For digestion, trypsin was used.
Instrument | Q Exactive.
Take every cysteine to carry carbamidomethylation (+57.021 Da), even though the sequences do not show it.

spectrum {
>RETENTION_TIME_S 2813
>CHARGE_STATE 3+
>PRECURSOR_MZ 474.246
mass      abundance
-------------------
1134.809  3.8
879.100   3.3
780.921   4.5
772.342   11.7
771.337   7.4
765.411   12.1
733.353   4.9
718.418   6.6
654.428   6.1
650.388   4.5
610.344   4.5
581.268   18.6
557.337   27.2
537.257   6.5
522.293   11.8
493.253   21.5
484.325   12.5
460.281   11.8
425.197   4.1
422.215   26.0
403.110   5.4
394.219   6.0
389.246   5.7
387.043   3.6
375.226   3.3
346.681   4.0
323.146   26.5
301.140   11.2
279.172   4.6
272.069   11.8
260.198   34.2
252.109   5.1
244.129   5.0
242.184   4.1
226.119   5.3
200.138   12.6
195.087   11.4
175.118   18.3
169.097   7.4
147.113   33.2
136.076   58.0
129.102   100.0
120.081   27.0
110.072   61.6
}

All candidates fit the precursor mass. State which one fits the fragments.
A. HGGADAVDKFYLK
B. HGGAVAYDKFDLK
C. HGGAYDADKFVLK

Candidate B: HGGAVAYDKFDLK.

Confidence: confident
Ion assignments:
147.113: y1
260.198: y2
375.226: y3
522.293: y4
650.388: y5
765.411: y6
195.087: b2
252.109: b3
323.146: b4
422.215: b5
493.253: b6
771.337: b8
581.268: b11++
129.102: y1-H2O
242.184: y2-H2O
394.219: a5
244.129: internal DK
110.072: imm. H
120.081: imm. F
136.076: imm. Y